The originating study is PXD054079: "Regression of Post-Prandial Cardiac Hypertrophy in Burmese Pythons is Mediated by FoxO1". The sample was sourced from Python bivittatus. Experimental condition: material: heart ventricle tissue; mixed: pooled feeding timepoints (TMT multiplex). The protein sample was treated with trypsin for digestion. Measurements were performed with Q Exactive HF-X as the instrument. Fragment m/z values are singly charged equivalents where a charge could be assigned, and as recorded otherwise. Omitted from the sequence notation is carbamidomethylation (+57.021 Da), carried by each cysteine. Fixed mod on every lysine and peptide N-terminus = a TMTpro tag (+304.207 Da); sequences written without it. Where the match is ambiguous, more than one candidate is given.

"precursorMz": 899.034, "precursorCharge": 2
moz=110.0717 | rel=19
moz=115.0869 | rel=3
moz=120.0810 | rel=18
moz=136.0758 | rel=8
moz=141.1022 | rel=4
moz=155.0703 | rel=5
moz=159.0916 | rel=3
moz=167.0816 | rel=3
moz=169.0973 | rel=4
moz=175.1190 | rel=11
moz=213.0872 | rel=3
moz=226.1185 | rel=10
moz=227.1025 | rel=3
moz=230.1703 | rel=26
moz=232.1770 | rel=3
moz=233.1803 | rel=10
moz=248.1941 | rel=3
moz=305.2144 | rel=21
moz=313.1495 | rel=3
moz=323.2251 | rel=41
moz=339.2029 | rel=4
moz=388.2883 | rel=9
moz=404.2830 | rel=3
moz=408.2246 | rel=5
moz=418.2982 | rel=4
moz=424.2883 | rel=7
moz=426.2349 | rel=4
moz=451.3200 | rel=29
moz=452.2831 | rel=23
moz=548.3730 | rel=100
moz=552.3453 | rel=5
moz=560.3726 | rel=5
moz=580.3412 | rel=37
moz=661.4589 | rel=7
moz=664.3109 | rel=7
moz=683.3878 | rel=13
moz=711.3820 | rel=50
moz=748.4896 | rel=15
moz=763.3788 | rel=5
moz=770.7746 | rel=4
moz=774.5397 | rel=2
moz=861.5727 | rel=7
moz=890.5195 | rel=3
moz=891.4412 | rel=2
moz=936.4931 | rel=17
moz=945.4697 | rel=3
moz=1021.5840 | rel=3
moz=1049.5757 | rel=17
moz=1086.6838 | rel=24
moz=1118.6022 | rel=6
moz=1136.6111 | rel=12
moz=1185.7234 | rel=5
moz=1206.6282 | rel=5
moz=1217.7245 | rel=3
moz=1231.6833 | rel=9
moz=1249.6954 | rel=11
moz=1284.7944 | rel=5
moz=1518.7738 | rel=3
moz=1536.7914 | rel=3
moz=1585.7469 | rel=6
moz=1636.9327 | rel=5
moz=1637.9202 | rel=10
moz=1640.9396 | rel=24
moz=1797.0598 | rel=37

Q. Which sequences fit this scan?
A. FQMPQISLPK, 99%

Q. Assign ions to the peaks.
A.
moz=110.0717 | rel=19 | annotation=?
moz=115.0869 | rel=3 | annotation=?
moz=120.0810 | rel=18 | annotation=imm F
moz=136.0758 | rel=8 | annotation=?
moz=141.1022 | rel=4 | annotation=?
moz=155.0703 | rel=5 | annotation=?
moz=159.0916 | rel=3 | annotation=?
moz=167.0816 | rel=3 | annotation=?
moz=169.0973 | rel=4 | annotation=?
moz=175.1190 | rel=11 | annotation=?
moz=213.0872 | rel=3 | annotation=?
moz=226.1185 | rel=10 | annotation=int. PQ
moz=227.1025 | rel=3 | annotation=?
moz=230.1703 | rel=26 | annotation=?
moz=232.1770 | rel=3 | annotation=?
moz=233.1803 | rel=10 | annotation=?
moz=248.1941 | rel=3 | annotation=?
moz=305.2144 | rel=21 | annotation=cleaved tag
moz=313.1495 | rel=3 | annotation=?
moz=323.2251 | rel=41 | annotation=?
moz=339.2029 | rel=4 | annotation=int. PQI
moz=388.2883 | rel=9 | annotation=?
moz=404.2830 | rel=3 | annotation=?
moz=408.2246 | rel=5 | annotation=?
moz=418.2982 | rel=4 | annotation=?
moz=424.2883 | rel=7 | annotation=a1
moz=426.2349 | rel=4 | annotation=int. PQIS
moz=451.3200 | rel=29 | annotation=y1
moz=452.2831 | rel=23 | annotation=b1
moz=548.3730 | rel=100 | annotation=y2
moz=552.3453 | rel=5 | annotation=a2
moz=560.3726 | rel=5 | annotation=?
moz=580.3412 | rel=37 | annotation=b2
moz=661.4589 | rel=7 | annotation=y3
moz=664.3109 | rel=7 | annotation=?
moz=683.3878 | rel=13 | annotation=a3
moz=711.3820 | rel=50 | annotation=b3
moz=748.4896 | rel=15 | annotation=y4
moz=763.3788 | rel=5 | annotation=?
moz=770.7746 | rel=4 | annotation=?
moz=774.5397 | rel=2 | annotation=?
moz=861.5727 | rel=7 | annotation=y5
moz=890.5195 | rel=3 | annotation=p-NH3²⁺
moz=891.4412 | rel=2 | annotation=?
moz=936.4931 | rel=17 | annotation=b5
moz=945.4697 | rel=3 | annotation=?
moz=1021.5840 | rel=3 | annotation=a6
moz=1049.5757 | rel=17 | annotation=b6
moz=1086.6838 | rel=24 | annotation=y7
moz=1118.6022 | rel=6 | annotation=b7-H2O
moz=1136.6111 | rel=12 | annotation=b7
moz=1185.7234 | rel=5 | annotation=?
moz=1206.6282 | rel=5 | annotation=?
moz=1217.7245 | rel=3 | annotation=y8
moz=1231.6833 | rel=9 | annotation=b8-H2O
moz=1249.6954 | rel=11 | annotation=b8
moz=1284.7944 | rel=5 | annotation=?
moz=1518.7738 | rel=3 | annotation=?
moz=1536.7914 | rel=3 | annotation=?
moz=1585.7469 | rel=6 | annotation=?
moz=1636.9327 | rel=5 | annotation=?
moz=1637.9202 | rel=10 | annotation=?
moz=1640.9396 | rel=24 | annotation=?
moz=1797.0598 | rel=37 | annotation=p